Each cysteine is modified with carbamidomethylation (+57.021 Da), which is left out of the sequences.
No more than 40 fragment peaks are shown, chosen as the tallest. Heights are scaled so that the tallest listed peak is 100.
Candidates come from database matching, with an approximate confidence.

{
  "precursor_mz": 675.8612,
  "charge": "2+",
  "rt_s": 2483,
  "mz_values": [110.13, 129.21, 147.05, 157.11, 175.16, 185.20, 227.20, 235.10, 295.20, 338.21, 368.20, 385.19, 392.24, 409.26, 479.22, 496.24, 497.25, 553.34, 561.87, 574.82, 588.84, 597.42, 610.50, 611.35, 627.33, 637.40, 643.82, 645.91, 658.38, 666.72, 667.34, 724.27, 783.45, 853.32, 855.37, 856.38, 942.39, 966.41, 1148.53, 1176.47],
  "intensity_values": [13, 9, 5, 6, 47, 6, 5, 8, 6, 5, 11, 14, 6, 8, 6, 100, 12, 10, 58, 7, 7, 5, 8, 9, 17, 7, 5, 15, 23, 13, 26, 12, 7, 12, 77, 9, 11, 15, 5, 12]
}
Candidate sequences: {"IDRIEIDSPHR": 0.99}
PTMs: none; Monoisotopic mass: 1349.7052 Da; Explained intensity: 78%; Bonds covered: 8 of 10; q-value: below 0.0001; Precursor neutral mass: 1349.708 Da; Residues whose order the peaks leave open: I1-D2, P9-H10
Marked peaks: 110.13: H immonium | 157.11: y1-H2O | 175.16: y1 | 295.20: y2-NH3 | 368.20: b3-NH3 | 385.19: b3 | 392.24: y3-NH3 | 409.26: y3 | 479.22: y4-NH3 | 496.24: y4 | 497.25: y4 13C | 561.87: y9^2+ | 588.84: b10^2+ | 610.50: y10-H2O^2+ | 611.35: y5 | 627.33: b5 | 666.72: precursor-H2O^2+ | 724.27: y6 | 853.32: y7 | 855.37: b7 | 856.38: b7 13C | 942.39: b8 | 966.41: y8 | 1148.53: a10 | 1176.47: b10

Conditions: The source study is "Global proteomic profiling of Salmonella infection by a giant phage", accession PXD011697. The sample originates from Salmonella phage SPN3US. Sample conditions: material: cells; medium: M9CA medium with glucose. The peptides come from proteins digested with trypsin. Acquired on Orbitrap Fusion Lumos. Fragment m/z values are accurate only to about 0.5.